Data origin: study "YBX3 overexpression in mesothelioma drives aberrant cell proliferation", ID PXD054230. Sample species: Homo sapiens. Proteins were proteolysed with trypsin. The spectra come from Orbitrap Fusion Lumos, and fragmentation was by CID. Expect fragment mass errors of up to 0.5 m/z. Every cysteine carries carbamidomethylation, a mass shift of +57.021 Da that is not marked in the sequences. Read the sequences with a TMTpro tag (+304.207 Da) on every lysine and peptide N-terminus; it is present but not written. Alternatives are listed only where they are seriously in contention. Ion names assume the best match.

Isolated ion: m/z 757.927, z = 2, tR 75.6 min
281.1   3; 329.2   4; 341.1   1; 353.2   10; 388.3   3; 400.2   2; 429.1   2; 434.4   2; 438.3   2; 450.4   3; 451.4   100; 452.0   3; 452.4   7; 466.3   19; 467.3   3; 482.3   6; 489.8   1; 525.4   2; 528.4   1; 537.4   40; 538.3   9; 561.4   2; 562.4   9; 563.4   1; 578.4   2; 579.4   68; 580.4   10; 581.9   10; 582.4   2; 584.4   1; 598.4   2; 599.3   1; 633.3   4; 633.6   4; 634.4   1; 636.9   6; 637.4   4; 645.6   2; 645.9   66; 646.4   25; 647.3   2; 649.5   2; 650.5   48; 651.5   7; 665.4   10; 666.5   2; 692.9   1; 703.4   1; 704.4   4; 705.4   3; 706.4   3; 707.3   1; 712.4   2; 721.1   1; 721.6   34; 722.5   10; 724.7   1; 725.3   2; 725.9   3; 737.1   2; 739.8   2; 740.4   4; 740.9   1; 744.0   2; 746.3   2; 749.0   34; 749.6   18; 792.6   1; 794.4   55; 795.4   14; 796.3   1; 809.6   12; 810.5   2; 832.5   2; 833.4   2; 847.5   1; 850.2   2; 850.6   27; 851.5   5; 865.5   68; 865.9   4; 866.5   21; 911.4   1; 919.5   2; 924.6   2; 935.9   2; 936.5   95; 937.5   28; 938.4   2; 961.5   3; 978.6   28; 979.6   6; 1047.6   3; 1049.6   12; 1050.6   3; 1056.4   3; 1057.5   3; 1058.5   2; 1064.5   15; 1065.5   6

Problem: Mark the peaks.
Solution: 451.4 y1, 537.4 b2, 538.3 b2 M+1, 562.4 y2-NH3, 563.4 y2-NH3 M+1, 579.4 y2, 580.4 y2 M+1, 633.3 y3-NH3, 637.4 a3, 650.5 y3, 651.5 y3 M+1, 665.4 b3, 666.5 b3 M+1, 704.4 y4-NH3, 721.6 y4, 722.5 y4 M+1, 749.0 p-H2O^2, 794.4 b4, 795.4 b4 M+1, 850.6 y5, 851.5 y5 M+1, 865.5 b5, 936.5 b6, 937.5 b6 M+1, 961.5 y6-NH3, 978.6 y6, 979.6 y6 M+1, 1047.6 b7-NH3, 1064.5 b7, 1065.5 b7 M+1

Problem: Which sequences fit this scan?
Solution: MTQEAAQK (near certain)

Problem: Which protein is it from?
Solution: RNA-binding protein 28 (RBM28, Q9NW13), residues 384 to 391.

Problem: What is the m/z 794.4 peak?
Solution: The peak at m/z 794.4 belongs to b4, i.e. the first 4 residues (MTQE), charge 1+.

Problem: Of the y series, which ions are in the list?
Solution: y1, y2, y3, y4, y5 and y6.

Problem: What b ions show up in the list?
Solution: b2, b3, b4, b5, b6 and b7.